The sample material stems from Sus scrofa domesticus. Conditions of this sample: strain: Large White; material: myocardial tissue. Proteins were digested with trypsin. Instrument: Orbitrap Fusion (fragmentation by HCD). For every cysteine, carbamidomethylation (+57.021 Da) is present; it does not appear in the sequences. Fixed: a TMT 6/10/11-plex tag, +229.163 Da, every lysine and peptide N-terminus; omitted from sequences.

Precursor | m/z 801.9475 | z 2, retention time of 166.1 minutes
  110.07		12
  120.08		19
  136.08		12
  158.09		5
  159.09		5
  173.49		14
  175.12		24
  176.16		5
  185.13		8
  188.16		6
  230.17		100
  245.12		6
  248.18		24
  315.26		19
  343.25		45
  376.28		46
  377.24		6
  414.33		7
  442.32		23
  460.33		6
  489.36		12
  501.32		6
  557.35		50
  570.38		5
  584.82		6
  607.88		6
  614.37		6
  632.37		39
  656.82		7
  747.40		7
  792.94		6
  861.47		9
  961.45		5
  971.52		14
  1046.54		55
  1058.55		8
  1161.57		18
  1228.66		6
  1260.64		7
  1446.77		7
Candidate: LVN[+0.9840]GLEDSIGLSR, probability 99%
Elemental formula: C66[13C]4H120N17[15N]O24
Calculated mass: 1601.8827 Da
Precursor error: -1.4 ppm
Backbone bonds with an ion: 9 of 12
Neutral mass: 1601.880 Da
Order taken from the database: L5-E6, I9-G10, L11-S12
Peak identities: y1-NH3 at 158.09 | y1 at 175.12 | cleaved tag at 230.17 | y2-NH3 at 245.12 | a1 at 315.26 | b1 at 343.25 | a2 at 414.33 | b2 at 442.32 | b3 at 557.35 | b4 at 614.37 | y6 at 632.37 | y7 at 747.40 | p-H2O 2+ at 792.94 | b7 at 971.52 | y10 at 1046.54 | b8 at 1058.55 | y11 at 1161.57 | b10 at 1228.66 | y12 at 1260.64